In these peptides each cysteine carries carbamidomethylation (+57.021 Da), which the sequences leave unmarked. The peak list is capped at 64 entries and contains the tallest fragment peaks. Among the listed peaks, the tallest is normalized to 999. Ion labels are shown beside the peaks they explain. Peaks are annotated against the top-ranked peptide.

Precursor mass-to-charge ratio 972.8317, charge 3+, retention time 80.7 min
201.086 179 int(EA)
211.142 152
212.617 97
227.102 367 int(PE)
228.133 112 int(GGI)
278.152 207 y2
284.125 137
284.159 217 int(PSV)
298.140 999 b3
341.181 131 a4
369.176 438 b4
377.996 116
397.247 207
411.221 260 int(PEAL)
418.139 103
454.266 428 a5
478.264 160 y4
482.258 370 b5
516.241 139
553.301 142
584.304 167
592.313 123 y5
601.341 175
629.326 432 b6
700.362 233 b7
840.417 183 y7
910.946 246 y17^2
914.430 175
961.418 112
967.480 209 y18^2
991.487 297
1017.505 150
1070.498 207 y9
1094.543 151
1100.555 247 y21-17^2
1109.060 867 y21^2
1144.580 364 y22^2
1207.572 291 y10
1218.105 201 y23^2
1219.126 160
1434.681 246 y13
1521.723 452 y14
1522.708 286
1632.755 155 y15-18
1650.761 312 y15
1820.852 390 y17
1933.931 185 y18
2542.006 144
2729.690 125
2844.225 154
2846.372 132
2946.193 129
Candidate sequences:
1. APEALFAPSVLGLESGGIHETTFNSIMK (near certain)
Chemical formula: C131H206N32O41S
Error: -0.2 ppm
Share of listed intensity explained: 73%
Cleavages seen: 16 of 27
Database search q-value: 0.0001
Taxon: Aspergillus brasiliensis

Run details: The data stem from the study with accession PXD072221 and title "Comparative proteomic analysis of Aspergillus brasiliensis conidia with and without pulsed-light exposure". The sample under study is from Aspergillus brasiliensis CBS 101740. Recorded for this sample: strain: CBS 101740; material: conidia; treatment: pulsed light; dose: 1.24 J/cm2. enzyme=trypsin. Recorded on Q Exactive HF.